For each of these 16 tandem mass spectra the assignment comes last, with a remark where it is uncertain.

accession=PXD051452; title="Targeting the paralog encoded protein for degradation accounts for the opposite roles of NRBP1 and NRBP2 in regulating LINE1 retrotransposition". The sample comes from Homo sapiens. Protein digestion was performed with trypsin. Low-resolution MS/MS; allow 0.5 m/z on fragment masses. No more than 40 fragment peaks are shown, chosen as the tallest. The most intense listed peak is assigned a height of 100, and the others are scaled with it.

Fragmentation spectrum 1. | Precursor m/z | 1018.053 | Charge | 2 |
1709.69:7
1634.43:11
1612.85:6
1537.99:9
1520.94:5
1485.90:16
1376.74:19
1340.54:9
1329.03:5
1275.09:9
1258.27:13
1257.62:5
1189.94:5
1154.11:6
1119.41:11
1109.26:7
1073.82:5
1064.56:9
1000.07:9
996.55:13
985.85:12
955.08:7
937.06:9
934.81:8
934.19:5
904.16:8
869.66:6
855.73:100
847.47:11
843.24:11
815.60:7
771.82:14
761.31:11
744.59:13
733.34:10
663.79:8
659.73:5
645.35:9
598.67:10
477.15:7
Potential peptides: {"[+26.0157]-ALDPPQLQVISNAM[+15.9949]NLLR": "low, 40%"}
Peak identities: 645.35 is y5-NH3+; 733.34 is y6+; 744.59 is b7-NH3+; 761.31 is b7+; 847.47 is y7+; 855.73 is y15++; 904.16 is y16-H2O++; 1257.62 is y11-NH3+; 1520.94 is b14+; 1612.85 is y14+; 1709.69 is y15+

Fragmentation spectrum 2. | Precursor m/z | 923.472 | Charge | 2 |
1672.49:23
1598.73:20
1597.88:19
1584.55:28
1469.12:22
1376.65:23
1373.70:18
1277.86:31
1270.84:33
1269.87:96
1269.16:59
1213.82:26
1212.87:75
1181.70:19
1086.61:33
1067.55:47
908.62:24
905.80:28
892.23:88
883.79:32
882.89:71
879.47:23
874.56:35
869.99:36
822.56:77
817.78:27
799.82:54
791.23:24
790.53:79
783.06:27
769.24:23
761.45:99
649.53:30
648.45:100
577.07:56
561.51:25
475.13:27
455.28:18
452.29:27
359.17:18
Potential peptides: {"TM[+15.9949]QGE[+14.0157]GPQLLLSEAVSR": "high, 85%"}
Cleavages seen: 7 of 16 | Source protein: Large proline-rich protein BAG6 (BAG6, P46379) | Taxon: Homo sapiens | Stretches of unproven order: T1-M2, Q3-E5, P7-L9, E13-R17
Peak identities: 359.17 is b3-H2O+; 561.51 is y5+; 577.07 is b5+; 648.45 is y6+; 649.53 is y6+ isotope; 761.45 is y7+; 799.82 is y15++; 874.56 is y8+; 1067.55 is b10-H2O+; 1181.70 is b11-NH3+; 1212.87 is y11+; 1213.82 is y11+ isotope; 1269.87 is y12+; 1270.84 is y12+ isotope; 1597.88 is y15+; 1598.73 is y15+ isotope

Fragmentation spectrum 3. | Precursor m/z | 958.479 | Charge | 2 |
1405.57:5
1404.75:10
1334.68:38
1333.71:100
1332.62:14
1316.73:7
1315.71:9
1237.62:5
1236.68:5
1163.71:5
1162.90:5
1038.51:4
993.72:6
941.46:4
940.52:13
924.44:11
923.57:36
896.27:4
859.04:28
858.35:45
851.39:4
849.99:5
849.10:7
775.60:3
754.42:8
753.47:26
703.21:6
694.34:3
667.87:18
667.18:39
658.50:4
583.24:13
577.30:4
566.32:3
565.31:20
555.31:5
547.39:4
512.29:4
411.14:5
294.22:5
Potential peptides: {"AEPLTAPPTN[+0.9840]GLPHTQDR": "moderate, 80%"}
Peak identities: 411.14 is b4+; 512.29 is b5+; 555.31 is a6+; 565.31 is b6-H2O+; 566.32 is b6-H2O+ isotope; 583.24 is b6+; 658.50 is y12-H2O++; 667.18 is y12++; 703.21 is y13++; 753.47 is y6+; 754.42 is y6+ isotope; 858.35 is y16++; 923.57 is y8+; 924.44 is y8+ isotope; 993.72 is b10+; 1038.51 is y9+; 1236.68 is y11+; 1315.71 is y12-H2O+; 1333.71 is y12+; 1334.68 is y12+ isotope; 1404.75 is y13+; 1405.57 is y13+ isotope

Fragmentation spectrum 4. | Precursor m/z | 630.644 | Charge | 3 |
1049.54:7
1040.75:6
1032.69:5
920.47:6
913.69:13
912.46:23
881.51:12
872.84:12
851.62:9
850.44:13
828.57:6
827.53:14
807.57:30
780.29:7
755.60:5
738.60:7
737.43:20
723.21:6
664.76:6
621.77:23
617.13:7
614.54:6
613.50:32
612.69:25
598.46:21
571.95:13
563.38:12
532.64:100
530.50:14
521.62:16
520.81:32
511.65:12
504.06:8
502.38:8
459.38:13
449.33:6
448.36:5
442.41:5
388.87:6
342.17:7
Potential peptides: {"GAYRDC[+47.9847]LGRLDLQYAK": "moderate, 75%"}
Peak identities: 448.36 is b4+; 520.81 is b9++; 532.64 is y9++; 563.38 is b5+; 737.43 is y6+; 738.60 is y6+ isotope; 755.60 is b13++; 827.53 is b7+; 828.57 is b7+ isotope; 850.44 is y7+; 851.62 is y7+ isotope; 872.84 is b15++ or y14-H2O++; 881.51 is y14++

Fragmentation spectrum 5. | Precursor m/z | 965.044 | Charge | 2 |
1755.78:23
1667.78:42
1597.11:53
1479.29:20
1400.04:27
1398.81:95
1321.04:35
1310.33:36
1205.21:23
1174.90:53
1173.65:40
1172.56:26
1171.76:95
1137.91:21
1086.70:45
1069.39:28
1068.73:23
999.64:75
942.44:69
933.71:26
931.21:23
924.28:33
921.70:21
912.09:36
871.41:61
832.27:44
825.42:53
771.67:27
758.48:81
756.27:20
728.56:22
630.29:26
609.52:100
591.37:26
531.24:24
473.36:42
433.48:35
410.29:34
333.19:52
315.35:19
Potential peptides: {"[+26.0157]-LVEQLFSSGAIQVVVASR": "high, 85%"}
Cleavages seen: 11 of 17 | Source protein: U5 small nuclear ribonucleoprotein 200 kDa helicase (SNRNP200, O75643) | Taxon: Homo sapiens | Stretches of unproven order: L1-L5, S17-R18
Peak identities: 315.35 is y3-H2O+; 333.19 is y3+; 531.24 is y5+; 591.37 is b5-H2O+; 609.52 is b5+; 630.29 is y6+; 728.56 is a6+; 756.27 is b6+; 758.48 is y7+; 825.42 is b7-H2O+; 871.41 is y8+; 942.44 is y9+; 999.64 is y10+; 1068.73 is y11-H2O+; 1086.70 is y11+; 1171.76 is b11+; 1173.65 is y12+; 1321.04 is y13+; 1398.81 is b13+; 1597.11 is b15+; 1667.78 is b16+

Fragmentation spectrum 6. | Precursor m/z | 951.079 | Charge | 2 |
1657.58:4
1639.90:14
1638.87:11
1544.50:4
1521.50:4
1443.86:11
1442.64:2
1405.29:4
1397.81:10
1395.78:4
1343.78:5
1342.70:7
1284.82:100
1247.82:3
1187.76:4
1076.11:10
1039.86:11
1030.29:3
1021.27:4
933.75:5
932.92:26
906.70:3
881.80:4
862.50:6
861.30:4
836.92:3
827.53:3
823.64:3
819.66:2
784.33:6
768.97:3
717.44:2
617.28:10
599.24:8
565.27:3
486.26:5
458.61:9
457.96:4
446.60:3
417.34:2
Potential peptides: {"TAAFLIPLLVW[+3.9949]ITTLPK": "high, 85%"}
Cleavages seen: 7 of 16 | Source protein: Probable ATP-dependent RNA helicase DDX23 (DDX23, Q9BUQ8) | Taxon: Homo sapiens | Stretches of unproven order: T1-L5, L9-V10, W11-I12, T14-K17
Peak identities: 486.26 is b5-H2O+; 599.24 is b6-H2O+; 617.28 is b6+; 827.53 is b8+; 862.50 is y7+; 1039.86 is b10+; 1187.76 is y10+; 1284.82 is y11+; 1342.70 is b12+; 1343.78 is b12+ isotope; 1397.81 is y12+; 1443.86 is b13+; 1639.90 is b15-H2O+ or y14-H2O+

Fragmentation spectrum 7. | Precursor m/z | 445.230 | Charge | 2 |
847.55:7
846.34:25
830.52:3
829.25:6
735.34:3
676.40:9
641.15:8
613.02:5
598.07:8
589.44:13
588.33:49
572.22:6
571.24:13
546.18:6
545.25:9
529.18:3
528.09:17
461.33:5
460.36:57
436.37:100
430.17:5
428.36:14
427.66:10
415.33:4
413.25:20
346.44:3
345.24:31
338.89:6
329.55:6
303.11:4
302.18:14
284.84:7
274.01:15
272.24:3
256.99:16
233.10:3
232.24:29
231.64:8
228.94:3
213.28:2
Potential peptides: {"[+26.0157]-QFQDLGR": "high, 85%"}
Cleavages seen: 5 of 6 | Source protein: Probable ATP-dependent RNA helicase DDX23 (DDX23, Q9BUQ8) | Taxon: Homo sapiens | Stretches of unproven order: G6-R7
Peak identities: 232.24 is y2+; 302.18 is b2+; 345.24 is y3+; 413.25 is b3-NH3+; 430.17 is b3+; 436.37 is p-H2O++; 460.36 is y4+; 461.33 is y4+ isotope; 545.25 is b4+; 571.24 is y5-NH3+; 572.22 is y5-NH3+ isotope; 588.33 is y5+; 589.44 is y5+ isotope; 735.34 is y6+

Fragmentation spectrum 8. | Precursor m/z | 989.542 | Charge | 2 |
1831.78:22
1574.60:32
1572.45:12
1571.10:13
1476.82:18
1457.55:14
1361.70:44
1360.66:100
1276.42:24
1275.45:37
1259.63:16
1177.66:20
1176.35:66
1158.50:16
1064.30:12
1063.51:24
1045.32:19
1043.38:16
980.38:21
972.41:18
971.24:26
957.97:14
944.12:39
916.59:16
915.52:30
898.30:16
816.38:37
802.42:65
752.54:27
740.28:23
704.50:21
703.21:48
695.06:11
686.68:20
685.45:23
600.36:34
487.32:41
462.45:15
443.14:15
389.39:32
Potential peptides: {"[+26.0157]-TYLTITDTQLVNSLLEK": "high, 85%"}
Cleavages seen: 10 of 16 | Source protein: RRP12-like protein (RRP12, Q5JTH9) | Taxon: Homo sapiens | Stretches of unproven order: T1-L3, T4-I5, D7-T8, N12-S13, L15-E16
Peak identities: 389.39 is y3+; 487.32 is b4-H2O+; 600.36 is b5-H2O+; 703.21 is y6+; 802.42 is y7+; 816.38 is b7-H2O+; 898.30 is y8-NH3+; 915.52 is y8+; 916.59 is y8+ isotope; 980.38 is p-H2O++; 1043.38 is y9+; 1045.32 is b9-H2O+; 1063.51 is b9+; 1158.50 is b10-H2O+; 1176.35 is b10+; 1259.63 is y11+; 1275.45 is b11+; 1276.42 is b11+ isotope; 1360.66 is y12+; 1361.70 is y12+ isotope; 1476.82 is b13+; 1574.60 is y14+; 1831.78 is b16+

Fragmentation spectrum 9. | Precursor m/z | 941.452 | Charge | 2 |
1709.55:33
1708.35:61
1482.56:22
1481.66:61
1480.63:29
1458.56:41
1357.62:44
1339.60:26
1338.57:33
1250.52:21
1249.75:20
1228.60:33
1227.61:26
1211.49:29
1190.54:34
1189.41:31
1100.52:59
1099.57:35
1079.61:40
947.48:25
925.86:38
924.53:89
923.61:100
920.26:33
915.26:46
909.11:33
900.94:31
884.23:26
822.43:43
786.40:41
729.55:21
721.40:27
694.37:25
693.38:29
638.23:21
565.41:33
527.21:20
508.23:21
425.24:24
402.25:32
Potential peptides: {"[+26.0157]-VADLTEQYNEQYGAVR": "very low, 35%"}
Peak identities: 402.25 is y4+; 425.24 is b4+; 508.23 is b5-H2O+; 565.41 is y5+; 693.38 is y6+; 729.55 is y12++; 822.43 is y7+; 1099.57 is y9+; 1189.41 is b10+; 1227.61 is y10+; 1480.63 is b12+

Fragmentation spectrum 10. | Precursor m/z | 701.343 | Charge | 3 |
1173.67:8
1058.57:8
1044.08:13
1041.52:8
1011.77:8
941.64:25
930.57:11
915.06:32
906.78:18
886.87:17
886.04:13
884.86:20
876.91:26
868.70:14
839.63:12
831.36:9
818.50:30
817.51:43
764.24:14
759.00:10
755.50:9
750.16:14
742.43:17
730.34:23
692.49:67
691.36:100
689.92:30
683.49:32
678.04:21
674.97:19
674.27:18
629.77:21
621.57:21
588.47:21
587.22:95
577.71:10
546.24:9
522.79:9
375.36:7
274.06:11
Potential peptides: {"GYLNKDTHDQLSE[+14.0157]PSEVR": "high, 85%"}
Cleavages seen: 9 of 17 | Source protein: Plectin (PLEC, Q15149) | Taxon: Homo sapiens | Stretches of unproven order: G1-Y2, N4-D6, T7-H8, E13-E16, V17-R18
Peak identities: 274.06 is y2+; 522.79 is b9++; 587.22 is y5+ or y10++; 674.27 is b6-NH3+; 678.04 is b12-H2O++; 691.36 is b6+; 730.34 is y6+; 764.24 is y13++ or a7+; 817.51 is y7+; 884.86 is y15++; 915.06 is b16++; 930.57 is y8+; 941.64 is y16++; 1041.52 is y9-NH3+; 1058.57 is y9+; 1173.67 is y10+

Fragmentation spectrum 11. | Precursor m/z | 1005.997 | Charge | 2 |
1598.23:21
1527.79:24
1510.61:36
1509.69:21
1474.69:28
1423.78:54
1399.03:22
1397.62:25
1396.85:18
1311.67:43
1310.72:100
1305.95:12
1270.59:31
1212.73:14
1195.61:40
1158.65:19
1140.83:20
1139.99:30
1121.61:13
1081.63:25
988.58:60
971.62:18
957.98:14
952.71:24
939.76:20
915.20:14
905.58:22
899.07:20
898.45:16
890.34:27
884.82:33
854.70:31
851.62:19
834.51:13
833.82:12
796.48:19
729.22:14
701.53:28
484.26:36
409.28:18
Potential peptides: no peptide assigned

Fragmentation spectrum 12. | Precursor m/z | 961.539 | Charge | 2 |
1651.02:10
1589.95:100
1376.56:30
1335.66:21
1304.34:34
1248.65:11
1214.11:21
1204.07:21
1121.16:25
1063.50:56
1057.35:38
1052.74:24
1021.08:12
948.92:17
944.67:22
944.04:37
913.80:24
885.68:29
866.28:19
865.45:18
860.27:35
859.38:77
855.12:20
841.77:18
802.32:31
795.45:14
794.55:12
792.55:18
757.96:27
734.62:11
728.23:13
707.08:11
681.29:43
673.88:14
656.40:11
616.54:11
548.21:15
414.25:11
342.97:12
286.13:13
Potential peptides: {"[+26.0157]-INISQVIAVVGQQNVEGK": "high, 90%"}
Cleavages seen: 8 of 17 | Source protein: DNA-directed RNA polymerase II subunit RPB1 (POLR2A, P24928) | Taxon: Homo sapiens | Stretches of unproven order: I1-V6, N14-V15, E16-K18
Peak identities: 414.25 is y4-H2O+; 656.40 is y6-H2O+; 681.29 is b6+; 794.55 is b7+; 802.32 is y7+; 859.38 is y8+; 860.27 is y8+ isotope; 865.45 is b8+; 1057.35 is y10+; 1063.50 is b10+; 1248.65 is b12+; 1376.56 is b13+; 1589.95 is b15+

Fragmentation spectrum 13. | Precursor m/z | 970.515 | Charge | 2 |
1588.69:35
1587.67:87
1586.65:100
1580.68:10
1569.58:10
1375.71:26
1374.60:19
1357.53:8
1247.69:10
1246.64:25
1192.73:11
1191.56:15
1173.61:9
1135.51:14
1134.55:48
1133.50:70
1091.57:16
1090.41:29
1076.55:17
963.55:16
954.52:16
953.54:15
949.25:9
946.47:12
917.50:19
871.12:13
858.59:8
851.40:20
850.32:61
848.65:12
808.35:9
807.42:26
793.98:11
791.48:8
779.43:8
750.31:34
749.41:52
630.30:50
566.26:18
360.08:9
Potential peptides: {"[+26.0157]-AGAKPDQIGIITPYEGQR": "high, 85%"}
Cleavages seen: 9 of 17 | Source protein: Regulator of nonsense transcripts 1 (UPF1, Q92900) | Taxon: Homo sapiens | Stretches of unproven order: A1-K4, P5-D6, P13-E15, G16-R18
Peak identities: 360.08 is y3+; 566.26 is b6+; 749.41 is y6+; 779.43 is a8+; 793.98 is y14++; 807.42 is b8+; 808.35 is b8+ isotope; 850.32 is y7+; 851.40 is y7+ isotope; 946.47 is y8-NH3+; 963.55 is y8+; 1076.55 is y9+; 1133.50 is y10+; 1134.55 is y10+ isotope; 1173.61 is b12-H2O+; 1191.56 is b12+; 1192.73 is b12+ isotope; 1246.64 is y11+; 1247.69 is y11+ isotope; 1374.60 is y12+; 1580.68 is b15+; 1586.65 is y14+; 1587.67 is y14+ isotope

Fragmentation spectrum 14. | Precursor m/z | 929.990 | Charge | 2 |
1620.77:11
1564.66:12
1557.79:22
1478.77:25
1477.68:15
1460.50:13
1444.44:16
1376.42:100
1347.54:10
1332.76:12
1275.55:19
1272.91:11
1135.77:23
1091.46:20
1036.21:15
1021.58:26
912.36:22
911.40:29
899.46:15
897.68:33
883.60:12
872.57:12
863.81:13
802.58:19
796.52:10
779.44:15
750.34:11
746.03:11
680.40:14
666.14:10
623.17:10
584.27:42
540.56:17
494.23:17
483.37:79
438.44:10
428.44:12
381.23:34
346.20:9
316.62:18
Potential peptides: {"[+26.0157]-FQIGDYLDIAITPPNR": "high, 90%"}
Cleavages seen: 6 of 15 | Source protein: Histone deacetylase complex subunit SAP18 (SAP18, O00422) | Taxon: Homo sapiens | Stretches of unproven order: F1-Q2, G4-Y6, L7-I9, A10-I11, P13-R16
Peak identities: 483.37 is y4+; 584.27 is y5+; 680.40 is y6-NH3+; 750.34 is b6+; 779.44 is y14++; 1091.46 is b9+; 1275.55 is b11+; 1376.42 is b12+; 1444.44 is y13+; 1557.79 is y14+

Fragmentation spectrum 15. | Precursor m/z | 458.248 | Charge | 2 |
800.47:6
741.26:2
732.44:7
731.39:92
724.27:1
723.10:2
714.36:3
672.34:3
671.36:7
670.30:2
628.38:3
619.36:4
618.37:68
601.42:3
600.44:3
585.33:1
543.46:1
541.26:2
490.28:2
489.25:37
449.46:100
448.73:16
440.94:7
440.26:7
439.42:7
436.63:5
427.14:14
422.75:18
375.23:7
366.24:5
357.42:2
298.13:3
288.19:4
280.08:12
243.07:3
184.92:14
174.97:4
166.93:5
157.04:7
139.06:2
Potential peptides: {"[+26.0157]-ASLENSLR": "moderate, 75%"}
Peak identities: 174.97 is y1+; 184.92 is b2+; 280.08 is b3-H2O+; 288.19 is y2+; 298.13 is b3+; 366.24 is y6++; 375.23 is y3+; 427.14 is b4+; 449.46 is p-H2O++; 489.25 is y4+; 490.28 is y4+ isotope; 541.26 is b5+; 618.37 is y5+; 619.36 is y5+ isotope; 628.38 is b6+; 714.36 is y6-NH3+; 731.39 is y6+; 732.44 is y6+ isotope; 741.26 is b7+; 800.47 is y7-H2O+

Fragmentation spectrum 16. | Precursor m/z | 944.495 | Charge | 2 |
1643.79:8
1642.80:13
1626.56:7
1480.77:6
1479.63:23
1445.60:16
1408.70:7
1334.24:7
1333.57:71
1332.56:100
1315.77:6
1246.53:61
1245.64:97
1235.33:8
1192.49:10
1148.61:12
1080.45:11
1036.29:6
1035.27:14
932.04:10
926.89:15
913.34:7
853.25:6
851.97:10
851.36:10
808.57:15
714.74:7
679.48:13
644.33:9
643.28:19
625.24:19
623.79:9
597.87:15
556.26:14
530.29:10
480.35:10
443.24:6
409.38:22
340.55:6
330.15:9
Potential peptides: {"GEE[+14.0157]LLSPLNLEQAAYAR": "moderate, 70%", "GE[+14.0157]ELLSPLNLEQAAYAR": "very low, 20%"}
Source protein: Unconventional myosin-Ic (MYO1C, O00159) | Taxon: Homo sapiens
Peak identities (first sequence): 330.15 is b3+; 409.38 is y3+; 443.24 is b4+; 480.35 is y4+; 556.26 is b5+; 623.79 is y11++; 625.24 is b6-H2O+; 643.28 is b6+; 644.33 is b6+ isotope; 679.48 is y6+; 808.57 is y7+; 851.36 is y15++; 853.25 is b8+; 1035.27 is y9+; 1036.29 is y9+ isotope; 1080.45 is b10+; 1148.61 is y10+; 1192.49 is b11-NH3+; 1245.64 is y11+; 1246.53 is y11+ isotope; 1315.77 is y12-NH3+; 1332.56 is y12+; 1333.57 is y12+ isotope; 1408.70 is b13+; 1445.60 is y13+; 1479.63 is b14+; 1480.77 is b14+ isotope; 1642.80 is b15+; 1643.79 is b15+ isotope